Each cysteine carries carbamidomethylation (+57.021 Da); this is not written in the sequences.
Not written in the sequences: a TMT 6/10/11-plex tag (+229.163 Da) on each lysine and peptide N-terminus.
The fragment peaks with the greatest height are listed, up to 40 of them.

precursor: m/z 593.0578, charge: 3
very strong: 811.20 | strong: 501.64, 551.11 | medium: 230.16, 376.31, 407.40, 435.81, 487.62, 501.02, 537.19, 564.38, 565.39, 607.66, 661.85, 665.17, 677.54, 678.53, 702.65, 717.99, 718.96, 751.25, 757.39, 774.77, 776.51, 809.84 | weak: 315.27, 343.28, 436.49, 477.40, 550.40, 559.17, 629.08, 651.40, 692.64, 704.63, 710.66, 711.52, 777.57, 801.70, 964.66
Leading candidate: ILKGMVISTK (99%)
Modified residues: only the fixed ones
Elemental formula: C73[13C]12H152N15[15N]3O19S
Monoisotopic mass: 1776.1515 Da
Intensity explained: 40%
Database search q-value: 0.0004
Residues whose order the peaks leave open: L2-K3
What each peak is: y1 376.31, y2 477.40, y3 564.38, y4 677.54, y5 776.51, y7 964.66, y9 2+ 717.99, b1 343.28, b3 2+ 407.40, b4 2+ 435.81, b5 2+ 501.64, b6 2+ 551.11, b7 2+ 607.66, b9-H2O 2+ 692.64, a1 315.27, y3 M+1 565.39, y4 M+1 678.53, y5 M+1 777.57

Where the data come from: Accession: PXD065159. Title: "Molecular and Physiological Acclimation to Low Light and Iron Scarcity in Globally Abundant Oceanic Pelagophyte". Sample organism: Pelagomonas calceolata. Enzyme used for proteolysis: trypsin. Recorded with CID fragmentation (instrument: LTQ Orbitrap Velos). Fragment masses are of low resolution, good to about 0.5 m/z.